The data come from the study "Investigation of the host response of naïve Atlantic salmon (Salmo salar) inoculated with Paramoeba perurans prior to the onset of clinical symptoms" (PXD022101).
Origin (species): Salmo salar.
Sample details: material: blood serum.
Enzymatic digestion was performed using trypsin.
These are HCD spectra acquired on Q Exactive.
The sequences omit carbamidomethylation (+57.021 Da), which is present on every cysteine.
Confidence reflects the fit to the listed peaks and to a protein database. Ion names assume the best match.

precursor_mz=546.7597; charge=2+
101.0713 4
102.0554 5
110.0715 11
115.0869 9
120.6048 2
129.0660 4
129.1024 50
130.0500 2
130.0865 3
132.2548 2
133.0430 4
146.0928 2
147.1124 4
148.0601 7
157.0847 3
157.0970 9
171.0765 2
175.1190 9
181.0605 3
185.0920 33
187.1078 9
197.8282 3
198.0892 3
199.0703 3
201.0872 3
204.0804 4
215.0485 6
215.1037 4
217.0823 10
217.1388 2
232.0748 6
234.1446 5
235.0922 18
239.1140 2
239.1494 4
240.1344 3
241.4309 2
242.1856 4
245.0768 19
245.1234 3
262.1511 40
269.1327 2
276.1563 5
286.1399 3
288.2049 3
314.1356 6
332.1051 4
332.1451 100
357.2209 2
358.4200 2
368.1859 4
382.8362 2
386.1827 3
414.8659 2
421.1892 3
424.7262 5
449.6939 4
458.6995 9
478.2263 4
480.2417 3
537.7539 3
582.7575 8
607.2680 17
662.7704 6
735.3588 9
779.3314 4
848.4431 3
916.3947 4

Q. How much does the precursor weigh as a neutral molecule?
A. 1091.505 Da, found by subtracting 1.00728 from the m/z and multiplying the difference by 2.

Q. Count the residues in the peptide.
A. A total of 9 residues.

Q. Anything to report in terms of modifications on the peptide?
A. No, there is none to report.

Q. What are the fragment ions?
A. 102.06 = immonium E; 175.12 = y(1); 217.08 = a(2); 245.08 = b(2); 245.12 = y(2)-NH3; 262.15 = y(2); 368.19 = y(6)^2; 424.73 = y(7)^2; 478.23 = y(4); 480.24 = y(8)-H2O^2; 537.75 = precursor-H2O^2; 607.27 = y(5); 735.36 = y(6); 848.44 = y(7)

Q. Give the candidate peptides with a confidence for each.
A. DELKETDSR
ID confidence: 99%

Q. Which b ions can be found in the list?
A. b2.

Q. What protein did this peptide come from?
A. Leucine-rich repeat-containing protein DDB_G0290503 isoform X1 (LOC106569441, A0ABM3CUI0), residues 956 to 964.